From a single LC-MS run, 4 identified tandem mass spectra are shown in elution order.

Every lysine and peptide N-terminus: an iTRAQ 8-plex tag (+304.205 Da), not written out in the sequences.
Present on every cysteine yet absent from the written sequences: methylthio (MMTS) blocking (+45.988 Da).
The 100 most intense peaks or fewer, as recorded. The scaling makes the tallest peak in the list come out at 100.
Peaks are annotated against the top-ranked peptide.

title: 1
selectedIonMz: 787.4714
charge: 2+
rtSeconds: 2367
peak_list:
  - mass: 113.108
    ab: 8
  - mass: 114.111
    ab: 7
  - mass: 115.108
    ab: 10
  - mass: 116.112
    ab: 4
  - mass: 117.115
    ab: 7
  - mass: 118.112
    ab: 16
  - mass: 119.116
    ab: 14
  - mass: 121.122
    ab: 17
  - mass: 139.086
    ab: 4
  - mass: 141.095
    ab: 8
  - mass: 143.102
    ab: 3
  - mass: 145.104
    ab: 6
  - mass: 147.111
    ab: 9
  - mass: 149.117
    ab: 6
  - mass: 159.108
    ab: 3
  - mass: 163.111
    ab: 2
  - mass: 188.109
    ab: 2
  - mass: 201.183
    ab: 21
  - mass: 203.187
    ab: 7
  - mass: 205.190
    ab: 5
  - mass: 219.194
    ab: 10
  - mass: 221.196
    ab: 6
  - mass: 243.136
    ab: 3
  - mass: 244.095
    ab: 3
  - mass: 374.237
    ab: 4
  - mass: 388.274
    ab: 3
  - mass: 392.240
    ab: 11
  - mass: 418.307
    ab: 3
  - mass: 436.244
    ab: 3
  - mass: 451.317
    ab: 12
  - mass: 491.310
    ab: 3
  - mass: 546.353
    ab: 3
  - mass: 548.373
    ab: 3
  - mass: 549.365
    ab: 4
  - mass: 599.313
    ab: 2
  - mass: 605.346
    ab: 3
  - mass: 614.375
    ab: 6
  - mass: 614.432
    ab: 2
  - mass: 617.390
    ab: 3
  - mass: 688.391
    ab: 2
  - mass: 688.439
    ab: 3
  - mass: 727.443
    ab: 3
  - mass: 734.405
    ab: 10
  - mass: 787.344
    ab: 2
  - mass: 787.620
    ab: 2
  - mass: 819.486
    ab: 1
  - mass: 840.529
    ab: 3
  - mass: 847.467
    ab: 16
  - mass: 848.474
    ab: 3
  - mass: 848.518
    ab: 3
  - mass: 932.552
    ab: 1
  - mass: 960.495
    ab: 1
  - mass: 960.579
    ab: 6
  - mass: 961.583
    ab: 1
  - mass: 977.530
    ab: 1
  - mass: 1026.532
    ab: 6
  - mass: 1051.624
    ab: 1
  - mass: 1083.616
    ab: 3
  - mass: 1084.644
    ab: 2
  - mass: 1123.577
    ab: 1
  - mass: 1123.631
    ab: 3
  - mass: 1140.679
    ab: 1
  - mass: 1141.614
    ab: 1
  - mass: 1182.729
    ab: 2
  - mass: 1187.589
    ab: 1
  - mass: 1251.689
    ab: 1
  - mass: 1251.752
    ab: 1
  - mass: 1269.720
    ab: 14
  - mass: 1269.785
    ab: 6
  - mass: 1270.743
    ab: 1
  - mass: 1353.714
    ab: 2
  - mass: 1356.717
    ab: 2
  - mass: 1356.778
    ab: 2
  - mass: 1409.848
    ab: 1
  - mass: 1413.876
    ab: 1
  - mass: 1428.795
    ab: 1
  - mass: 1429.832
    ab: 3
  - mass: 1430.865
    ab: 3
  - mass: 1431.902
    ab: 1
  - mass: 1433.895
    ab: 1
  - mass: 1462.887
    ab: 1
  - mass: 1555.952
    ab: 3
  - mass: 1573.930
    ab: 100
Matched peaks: 113.11 (reporter), 114.11 (reporter), 115.11 (reporter), 116.11 (reporter), 117.12 (reporter), 118.11 (reporter), 119.12 (reporter), 121.12 (reporter), 392.24 (b1+), 451.32 (y1+), 491.31 (b2+), 605.35 (b3+), 614.38 (y2+), 734.41 (b4+), 819.49 (a5+), 840.53 (y4+), 847.47 (b5+), 848.47 (b5+ iso1), 960.58 (b6+), 961.58 (b6+ iso1), 1083.62 (y6+), 1123.63 (b7+), 1573.93 (p+)
Candidate peptides:
- SVNELIYK (confident, 99%)

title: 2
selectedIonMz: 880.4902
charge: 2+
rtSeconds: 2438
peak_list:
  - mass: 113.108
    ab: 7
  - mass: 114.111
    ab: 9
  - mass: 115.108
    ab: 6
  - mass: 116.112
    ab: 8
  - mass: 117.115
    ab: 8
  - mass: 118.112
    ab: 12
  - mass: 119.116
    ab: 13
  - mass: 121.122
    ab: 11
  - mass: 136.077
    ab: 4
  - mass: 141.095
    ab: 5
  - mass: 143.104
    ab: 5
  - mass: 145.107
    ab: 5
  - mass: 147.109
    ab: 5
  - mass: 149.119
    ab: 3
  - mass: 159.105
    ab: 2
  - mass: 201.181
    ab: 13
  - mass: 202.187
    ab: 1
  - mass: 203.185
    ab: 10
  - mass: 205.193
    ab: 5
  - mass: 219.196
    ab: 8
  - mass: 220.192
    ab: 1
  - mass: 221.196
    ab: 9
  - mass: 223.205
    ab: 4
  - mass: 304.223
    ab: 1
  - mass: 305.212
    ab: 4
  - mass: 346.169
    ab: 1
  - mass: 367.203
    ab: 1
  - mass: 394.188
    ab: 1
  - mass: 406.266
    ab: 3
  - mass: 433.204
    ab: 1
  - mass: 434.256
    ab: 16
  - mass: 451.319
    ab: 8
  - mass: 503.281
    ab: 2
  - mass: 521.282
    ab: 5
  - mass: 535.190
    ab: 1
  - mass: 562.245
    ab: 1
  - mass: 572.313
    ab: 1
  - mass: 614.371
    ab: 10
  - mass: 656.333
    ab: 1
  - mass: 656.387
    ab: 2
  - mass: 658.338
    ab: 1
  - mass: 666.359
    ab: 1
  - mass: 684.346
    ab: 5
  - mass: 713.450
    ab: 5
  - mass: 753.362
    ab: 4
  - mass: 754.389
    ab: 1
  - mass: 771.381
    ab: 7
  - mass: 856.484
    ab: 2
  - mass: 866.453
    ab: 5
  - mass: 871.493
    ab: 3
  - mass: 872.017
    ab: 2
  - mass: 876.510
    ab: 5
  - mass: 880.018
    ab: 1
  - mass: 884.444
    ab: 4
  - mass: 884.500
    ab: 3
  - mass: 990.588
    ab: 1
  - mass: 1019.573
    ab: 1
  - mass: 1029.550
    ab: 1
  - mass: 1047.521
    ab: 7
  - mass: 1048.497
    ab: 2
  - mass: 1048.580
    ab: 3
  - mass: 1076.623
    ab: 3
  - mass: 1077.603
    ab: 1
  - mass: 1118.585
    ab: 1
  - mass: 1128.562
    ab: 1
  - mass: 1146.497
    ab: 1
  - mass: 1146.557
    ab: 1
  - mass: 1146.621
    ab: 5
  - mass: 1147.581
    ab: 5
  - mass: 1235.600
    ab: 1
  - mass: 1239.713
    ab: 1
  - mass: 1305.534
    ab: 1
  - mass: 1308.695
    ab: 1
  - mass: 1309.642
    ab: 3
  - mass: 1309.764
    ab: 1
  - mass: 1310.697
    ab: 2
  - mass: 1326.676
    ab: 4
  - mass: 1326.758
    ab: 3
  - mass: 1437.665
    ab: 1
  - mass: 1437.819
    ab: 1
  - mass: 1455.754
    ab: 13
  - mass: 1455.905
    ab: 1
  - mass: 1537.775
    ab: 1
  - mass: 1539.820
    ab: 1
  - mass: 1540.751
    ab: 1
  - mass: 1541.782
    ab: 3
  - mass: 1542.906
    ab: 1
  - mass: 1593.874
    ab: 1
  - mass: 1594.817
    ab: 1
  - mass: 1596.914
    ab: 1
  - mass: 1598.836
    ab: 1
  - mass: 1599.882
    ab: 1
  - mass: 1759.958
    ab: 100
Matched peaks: 113.11 (reporter), 114.11 (reporter), 115.11 (reporter), 116.11 (reporter), 117.12 (reporter), 118.11 (reporter), 119.12 (reporter), 121.12 (reporter), 136.08 (Imm-Y), 305.21 (cleaved tag), 406.27 (a1+), 434.26 (b1+), 451.32 (y1+), 503.28 (b2-H2O+), 521.28 (b2+), 614.37 (y2+), 684.35 (b3+), 713.45 (y3+), 753.36 (b4-H2O+), 771.38 (b4+), 866.45 (b5-H2O+), 871.49 (p-H2O++), 876.51 (y4+), 1047.52 (b6+), 1076.62 (y6+), 1128.56 (b7-H2O+), 1146.62 (b7+), 1239.71 (y7+), 1308.70 (y8-H2O+), 1309.64 (b8+), 1759.96 (p+)
Candidate peptides:
- ESYSIYVYK (confident, 99%)

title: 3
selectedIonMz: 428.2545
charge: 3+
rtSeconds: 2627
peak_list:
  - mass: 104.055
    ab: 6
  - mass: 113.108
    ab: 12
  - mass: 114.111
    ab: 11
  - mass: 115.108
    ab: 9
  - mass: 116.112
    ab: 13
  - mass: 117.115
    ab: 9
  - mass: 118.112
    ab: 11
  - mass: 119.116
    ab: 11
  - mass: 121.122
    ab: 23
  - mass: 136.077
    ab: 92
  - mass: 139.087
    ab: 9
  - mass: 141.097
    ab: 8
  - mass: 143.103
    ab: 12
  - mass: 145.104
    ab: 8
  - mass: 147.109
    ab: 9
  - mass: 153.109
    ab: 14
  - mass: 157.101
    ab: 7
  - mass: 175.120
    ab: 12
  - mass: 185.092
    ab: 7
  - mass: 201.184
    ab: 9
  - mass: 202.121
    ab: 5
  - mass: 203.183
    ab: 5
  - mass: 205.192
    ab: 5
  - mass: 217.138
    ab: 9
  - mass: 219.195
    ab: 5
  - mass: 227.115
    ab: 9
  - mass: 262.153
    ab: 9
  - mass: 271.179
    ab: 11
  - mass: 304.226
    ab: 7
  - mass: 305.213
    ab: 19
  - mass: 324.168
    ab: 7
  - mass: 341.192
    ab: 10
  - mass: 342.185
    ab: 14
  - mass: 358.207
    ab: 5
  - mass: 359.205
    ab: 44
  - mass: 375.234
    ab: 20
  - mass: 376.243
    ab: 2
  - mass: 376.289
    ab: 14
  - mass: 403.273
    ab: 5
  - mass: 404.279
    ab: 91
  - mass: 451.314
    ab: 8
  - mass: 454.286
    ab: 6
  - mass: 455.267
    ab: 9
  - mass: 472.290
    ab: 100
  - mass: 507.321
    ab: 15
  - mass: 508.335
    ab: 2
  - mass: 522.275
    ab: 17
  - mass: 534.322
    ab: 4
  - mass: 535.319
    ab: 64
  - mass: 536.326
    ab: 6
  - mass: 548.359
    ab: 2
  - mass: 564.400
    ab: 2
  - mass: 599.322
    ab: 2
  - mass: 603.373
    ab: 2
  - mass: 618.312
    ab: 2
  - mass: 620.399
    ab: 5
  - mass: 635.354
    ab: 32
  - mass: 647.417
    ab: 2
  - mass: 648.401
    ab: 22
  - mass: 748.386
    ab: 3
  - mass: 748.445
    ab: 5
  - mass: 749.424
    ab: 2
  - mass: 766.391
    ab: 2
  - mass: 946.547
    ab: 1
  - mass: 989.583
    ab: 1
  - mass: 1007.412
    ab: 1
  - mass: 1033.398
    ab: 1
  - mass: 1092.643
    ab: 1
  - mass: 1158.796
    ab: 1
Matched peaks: 104.06 (Imm-M), 113.11 (reporter), 114.11 (reporter), 115.11 (reporter), 116.11 (reporter), 117.12 (reporter), 118.11 (reporter), 119.12 (reporter), 121.12 (reporter), 136.08 (Imm-Y), 185.09 (int PS), 271.18 (y2-NH3+), 305.21 (cleaved tag), 341.19 (int PSR), 358.21 (y3-NH3+), 375.23 (y3+), 376.29 (a1+), 404.28 (b1+), 454.29 (y4-H2O+), 455.27 (y4-NH3+), 472.29 (y4+), 507.32 (a2+), 535.32 (b2+), 536.33 (b2+ iso1), 618.31 (y5-NH3+), 620.40 (a3+), 635.35 (y5+), 648.40 (b3+), 748.45 (y6+)
Candidate peptides:
- VMLYPSRI (confident, 99%)

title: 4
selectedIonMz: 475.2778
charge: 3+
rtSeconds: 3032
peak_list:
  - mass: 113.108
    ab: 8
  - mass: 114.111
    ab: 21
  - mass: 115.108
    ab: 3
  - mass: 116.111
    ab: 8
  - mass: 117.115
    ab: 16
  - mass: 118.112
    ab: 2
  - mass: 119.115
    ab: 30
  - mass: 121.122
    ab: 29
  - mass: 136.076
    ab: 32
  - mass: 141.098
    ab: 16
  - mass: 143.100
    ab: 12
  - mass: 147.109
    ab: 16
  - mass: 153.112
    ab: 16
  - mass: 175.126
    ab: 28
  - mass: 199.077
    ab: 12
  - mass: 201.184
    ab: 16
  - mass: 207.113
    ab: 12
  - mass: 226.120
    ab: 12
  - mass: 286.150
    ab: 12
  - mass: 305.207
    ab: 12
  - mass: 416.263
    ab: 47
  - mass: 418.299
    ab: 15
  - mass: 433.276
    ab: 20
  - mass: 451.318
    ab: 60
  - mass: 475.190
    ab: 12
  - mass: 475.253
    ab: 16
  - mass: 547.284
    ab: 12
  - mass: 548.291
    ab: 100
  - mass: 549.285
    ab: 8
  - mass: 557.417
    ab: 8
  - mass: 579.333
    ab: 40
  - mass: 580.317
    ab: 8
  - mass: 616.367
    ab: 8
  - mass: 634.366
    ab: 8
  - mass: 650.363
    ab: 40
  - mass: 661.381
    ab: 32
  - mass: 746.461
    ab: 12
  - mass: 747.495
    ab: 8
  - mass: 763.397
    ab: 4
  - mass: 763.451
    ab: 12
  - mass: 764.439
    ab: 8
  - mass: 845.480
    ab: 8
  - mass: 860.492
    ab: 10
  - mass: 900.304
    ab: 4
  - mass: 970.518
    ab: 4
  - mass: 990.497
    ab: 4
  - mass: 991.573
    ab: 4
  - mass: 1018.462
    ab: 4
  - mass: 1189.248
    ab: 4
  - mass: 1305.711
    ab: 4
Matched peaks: 113.11 (reporter), 114.11 (reporter), 115.11 (reporter), 116.11 (reporter), 117.12 (reporter), 118.11 (reporter), 119.12 (reporter), 121.12 (reporter), 136.08 (Imm-Y), 286.15 (y2-NH3+), 416.26 (y3+), 433.28 (b1+), 548.29 (b2+), 579.33 (y4+), 650.36 (y5+), 661.38 (b3+), 763.45 (y6+), 991.57 (y8+)
Candidate peptides:
- QDLLAYLQR (confident, 99%)

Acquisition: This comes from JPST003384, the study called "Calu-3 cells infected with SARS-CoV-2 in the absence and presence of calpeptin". Taxonomy: Homo sapiens. Sample conditions: strain: Calu-3; material: cells. Digestion enzyme: trypsin. Tandem mass spectra were obtained on TripleTOF 5600.